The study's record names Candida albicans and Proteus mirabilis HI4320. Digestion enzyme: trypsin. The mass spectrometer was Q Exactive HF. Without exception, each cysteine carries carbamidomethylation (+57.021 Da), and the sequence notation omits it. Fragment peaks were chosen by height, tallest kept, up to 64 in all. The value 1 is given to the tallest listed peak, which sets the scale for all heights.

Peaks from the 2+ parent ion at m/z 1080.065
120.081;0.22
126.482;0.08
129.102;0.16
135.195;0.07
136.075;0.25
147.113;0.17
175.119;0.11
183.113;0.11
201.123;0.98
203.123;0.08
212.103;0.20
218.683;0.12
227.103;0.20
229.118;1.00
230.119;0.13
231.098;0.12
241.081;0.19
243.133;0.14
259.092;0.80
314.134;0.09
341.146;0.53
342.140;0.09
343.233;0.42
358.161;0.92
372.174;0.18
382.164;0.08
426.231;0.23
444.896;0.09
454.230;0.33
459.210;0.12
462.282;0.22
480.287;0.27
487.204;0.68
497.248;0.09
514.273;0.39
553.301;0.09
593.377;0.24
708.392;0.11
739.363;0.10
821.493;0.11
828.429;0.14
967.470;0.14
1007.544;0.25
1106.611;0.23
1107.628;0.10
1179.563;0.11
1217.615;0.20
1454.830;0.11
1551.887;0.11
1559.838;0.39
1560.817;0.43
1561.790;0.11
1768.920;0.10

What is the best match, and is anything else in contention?
1. DLEEIPENIVADLDIHPVK (confident, 99%)

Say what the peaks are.
147.113: y1; 343.233: y3; 480.287: y4; 593.377: y5; 708.392: y6; 821.493: y7; 1007.544: y9; 1106.611: y10; 1559.838: y14; 229.118: b2; 358.161: b3; 487.204: b4; 129.102: y1-H2O; 462.282: y4-H2O; 201.123: a2; 459.210: a4; 227.103: internal PE; 231.098: internal EE-CO; 241.081: internal EE-H2O; 243.133: internal LE; 259.092: internal EE; 341.146: internal PEN; 372.174: internal LEE; 454.230: internal IPEN; 553.301: internal PENIV

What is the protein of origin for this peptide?
Lon protease (lon, B4EU55, Proteus mirabilis), residues 743 to 761.

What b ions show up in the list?
b2, b3 and b4.

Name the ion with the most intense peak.
Peak at m/z 229.118, assigned b2: the first 2 residues (DL), charge 1+.